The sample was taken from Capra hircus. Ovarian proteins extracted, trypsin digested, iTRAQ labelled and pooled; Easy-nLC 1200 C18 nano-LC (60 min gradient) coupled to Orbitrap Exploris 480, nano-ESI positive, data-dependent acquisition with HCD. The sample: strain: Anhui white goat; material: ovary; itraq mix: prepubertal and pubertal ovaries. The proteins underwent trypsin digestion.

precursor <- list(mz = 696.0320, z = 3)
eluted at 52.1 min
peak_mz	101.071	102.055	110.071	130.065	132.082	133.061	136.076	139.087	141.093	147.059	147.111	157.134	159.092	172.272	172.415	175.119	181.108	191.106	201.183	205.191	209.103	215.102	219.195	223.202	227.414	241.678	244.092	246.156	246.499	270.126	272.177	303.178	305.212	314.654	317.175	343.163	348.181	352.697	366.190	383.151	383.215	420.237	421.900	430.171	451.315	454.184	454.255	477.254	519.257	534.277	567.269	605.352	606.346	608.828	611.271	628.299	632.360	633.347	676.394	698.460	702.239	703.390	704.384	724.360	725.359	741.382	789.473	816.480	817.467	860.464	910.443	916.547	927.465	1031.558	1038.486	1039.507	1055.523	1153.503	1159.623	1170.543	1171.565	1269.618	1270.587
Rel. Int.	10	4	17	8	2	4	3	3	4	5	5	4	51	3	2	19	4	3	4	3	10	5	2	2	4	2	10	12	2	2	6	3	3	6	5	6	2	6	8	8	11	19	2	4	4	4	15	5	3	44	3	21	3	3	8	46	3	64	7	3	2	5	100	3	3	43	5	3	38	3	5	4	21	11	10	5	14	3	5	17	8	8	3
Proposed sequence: [iTRAQ8plex]-DGGVAIVDQWIC[Propionamide]AHAR (confidence 0.90)
PTMs: an iTRAQ 8-plex tag on the N-terminus and propionamide on C12 | Theoretical neutral mass: 2085.0732 Da | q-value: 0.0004
Assigned peaks: 101.071 immonium Q | 110.071 immonium H | 159.092 immonium W | 175.119 y1 | 181.108 internal AH-CO | 209.103 internal AH | 215.102 internal VD | 244.092 internal DQ | 246.156 y2 | 305.212 cleaved tag | 314.654 y5(2+) | 343.163 internal VDQ | 366.190 y3-NH3 | 383.151 internal C[Propionamide]AH | 383.215 y3 | 420.237 b1 | 430.171 internal DQW | 454.184 internal C[Propionamide]AHA | 454.255 y4 | 477.254 b2 | 534.277 b3 | 605.352 a4 | 611.271 y5-NH3 | 628.299 y5 | 633.347 b4 | 676.394 a5 | 704.384 b5 | 724.360 y6-NH3 | 741.382 y6 | 789.473 a6 | 817.467 b6 | 910.443 y7-NH3 | 916.547 b7 | 927.465 y7 | 1031.558 b8 | 1038.486 y8-NH3 | 1055.523 y8 | 1153.503 y9-NH3 | 1159.623 b9 | 1170.543 y9 | 1269.618 y10